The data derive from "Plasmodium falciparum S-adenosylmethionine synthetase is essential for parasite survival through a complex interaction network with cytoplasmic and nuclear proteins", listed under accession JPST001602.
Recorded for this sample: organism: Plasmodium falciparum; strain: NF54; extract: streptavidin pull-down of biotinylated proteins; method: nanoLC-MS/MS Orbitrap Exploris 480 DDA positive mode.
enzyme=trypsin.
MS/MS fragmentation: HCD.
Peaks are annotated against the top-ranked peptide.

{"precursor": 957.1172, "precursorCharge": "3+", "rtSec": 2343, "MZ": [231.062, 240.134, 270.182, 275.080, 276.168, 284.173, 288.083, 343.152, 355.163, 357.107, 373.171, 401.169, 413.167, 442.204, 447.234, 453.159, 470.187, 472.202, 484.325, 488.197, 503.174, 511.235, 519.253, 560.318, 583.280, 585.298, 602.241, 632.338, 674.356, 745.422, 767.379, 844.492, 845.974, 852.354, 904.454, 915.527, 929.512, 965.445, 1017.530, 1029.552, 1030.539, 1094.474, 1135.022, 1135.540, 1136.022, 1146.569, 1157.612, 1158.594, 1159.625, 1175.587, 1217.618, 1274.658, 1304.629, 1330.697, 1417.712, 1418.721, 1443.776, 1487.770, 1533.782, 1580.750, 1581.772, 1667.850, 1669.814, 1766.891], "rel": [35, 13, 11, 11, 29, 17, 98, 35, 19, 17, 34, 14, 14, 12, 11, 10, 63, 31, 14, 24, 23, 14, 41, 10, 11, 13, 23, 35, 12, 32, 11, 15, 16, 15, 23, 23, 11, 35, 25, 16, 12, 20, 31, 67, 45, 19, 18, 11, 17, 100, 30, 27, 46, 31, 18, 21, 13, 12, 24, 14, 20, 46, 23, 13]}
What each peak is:
284.173	y2 +HK
447.234	y3 +Y
560.318	y4 +L
965.445	y8
1175.587	y10 +PI
1304.629	y11 +E
1417.712	y12 +L
1580.750	y13 +Y
1766.891	y15 +VS
1135.022	y19++
231.062	b2 +DD
288.083	b3 +G
401.169	b4 +I
488.197	b5 +S
470.187	b5-H2O
583.280	b6-H2O
373.171	a4
503.174	int. PMNC[+57.0215]
602.241	int. PMNC[+57.0215]V
1418.721	y12 isotope
Plausible peptides:
1. DDGISIPMNC[+57.0215]VSYLEPISC[+57.0215]SALYHK 99%
Formula: C124H193N31O41S3
Calculated monoisotopic mass: 2868.3132 Da
Error: +5.8 ppm
Intensity explained: 40%
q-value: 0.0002
Observed mass: 2868.330 Da
Stretches of unproven order: P7-C10, V11-S12, P16-I17, S18-A21, H24-K25